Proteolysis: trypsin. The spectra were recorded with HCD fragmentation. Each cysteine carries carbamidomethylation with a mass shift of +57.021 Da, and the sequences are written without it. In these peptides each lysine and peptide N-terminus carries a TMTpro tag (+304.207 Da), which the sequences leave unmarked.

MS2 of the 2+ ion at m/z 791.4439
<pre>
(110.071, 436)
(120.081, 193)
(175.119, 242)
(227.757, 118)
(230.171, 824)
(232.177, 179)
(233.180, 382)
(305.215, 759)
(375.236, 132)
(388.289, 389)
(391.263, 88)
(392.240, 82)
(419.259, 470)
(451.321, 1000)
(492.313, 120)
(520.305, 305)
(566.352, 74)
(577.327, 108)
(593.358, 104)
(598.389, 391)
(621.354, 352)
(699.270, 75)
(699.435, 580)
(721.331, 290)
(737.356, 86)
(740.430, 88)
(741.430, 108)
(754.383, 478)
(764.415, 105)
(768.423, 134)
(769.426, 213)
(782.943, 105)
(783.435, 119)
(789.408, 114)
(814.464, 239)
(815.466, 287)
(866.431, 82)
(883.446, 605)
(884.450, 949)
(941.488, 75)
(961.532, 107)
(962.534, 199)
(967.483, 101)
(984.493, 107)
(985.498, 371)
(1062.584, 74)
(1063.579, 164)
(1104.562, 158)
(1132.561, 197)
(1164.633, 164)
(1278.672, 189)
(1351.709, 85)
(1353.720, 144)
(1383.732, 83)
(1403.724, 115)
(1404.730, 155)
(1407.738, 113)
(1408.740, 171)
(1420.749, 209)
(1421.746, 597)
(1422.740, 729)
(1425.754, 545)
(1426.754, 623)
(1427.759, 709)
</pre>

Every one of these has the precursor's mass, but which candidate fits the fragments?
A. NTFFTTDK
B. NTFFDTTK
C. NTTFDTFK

C

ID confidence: firm, 99%
Matched peaks: imm F at 120.081, intact tag at 305.215, a1 at 391.263, b1 at 419.259, y1 at 451.321, a2 at 492.313, b2 at 520.305, a3 at 593.358, y2 at 598.389, b3 at 621.354, y3 at 699.435, a4 at 740.430, b4 at 768.423, y4 at 814.464, b5-NH3 at 866.431, b5 at 883.446, y5 at 961.532, b6 at 984.493, y6 at 1062.584